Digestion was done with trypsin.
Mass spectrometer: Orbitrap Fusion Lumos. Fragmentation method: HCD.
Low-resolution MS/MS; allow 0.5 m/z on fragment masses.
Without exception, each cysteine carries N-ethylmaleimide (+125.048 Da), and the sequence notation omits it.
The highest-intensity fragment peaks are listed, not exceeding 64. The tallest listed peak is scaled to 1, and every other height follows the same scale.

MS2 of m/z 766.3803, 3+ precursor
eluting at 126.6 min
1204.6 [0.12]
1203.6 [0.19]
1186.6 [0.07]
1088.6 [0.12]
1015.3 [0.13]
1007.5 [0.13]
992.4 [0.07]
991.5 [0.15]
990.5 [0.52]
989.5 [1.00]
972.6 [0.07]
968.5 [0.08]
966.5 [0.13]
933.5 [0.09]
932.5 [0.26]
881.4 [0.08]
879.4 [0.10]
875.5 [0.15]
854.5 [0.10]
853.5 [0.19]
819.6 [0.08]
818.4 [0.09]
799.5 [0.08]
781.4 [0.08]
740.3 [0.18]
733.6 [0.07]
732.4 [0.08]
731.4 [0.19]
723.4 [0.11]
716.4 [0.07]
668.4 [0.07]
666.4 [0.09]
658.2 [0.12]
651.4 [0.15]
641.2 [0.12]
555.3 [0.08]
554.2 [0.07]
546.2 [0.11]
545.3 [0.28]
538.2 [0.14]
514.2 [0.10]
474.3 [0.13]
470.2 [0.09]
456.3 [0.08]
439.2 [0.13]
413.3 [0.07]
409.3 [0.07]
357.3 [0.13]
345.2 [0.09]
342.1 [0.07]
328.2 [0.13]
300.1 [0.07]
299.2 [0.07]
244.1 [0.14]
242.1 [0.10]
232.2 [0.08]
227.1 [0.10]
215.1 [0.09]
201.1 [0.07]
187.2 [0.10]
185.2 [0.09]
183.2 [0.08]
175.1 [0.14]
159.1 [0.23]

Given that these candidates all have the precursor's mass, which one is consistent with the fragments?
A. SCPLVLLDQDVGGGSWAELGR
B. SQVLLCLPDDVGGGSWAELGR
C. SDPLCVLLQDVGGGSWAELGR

C, namely SDPLCVLLQDVGGGSWAELGR.

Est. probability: 0.99
Fragment annotation:
y10: 989.5
y10 M+1: 990.5
y5: 545.3
y9: 932.5
imm. W: 159.1
b7: 853.5
y12: 1203.6
y6: 731.4
b6: 740.3
y8: 875.5
y1: 175.1
b8: 966.5
y3-NH3: 328.2
y4: 474.3
y11: 1088.6
y12 M+1: 1204.6
b5: 641.2
y5 M+1: 546.2
b7 M+1: 854.5
y13 2+: 666.4
y3: 345.2
b2-H2O: 185.2
y7: 818.4
y9 M+1: 933.5
y2: 232.2
y6 M+1: 732.4
y4-H2O: 456.3
y10-NH3: 972.6
b4: 413.3
y12-NH3: 1186.6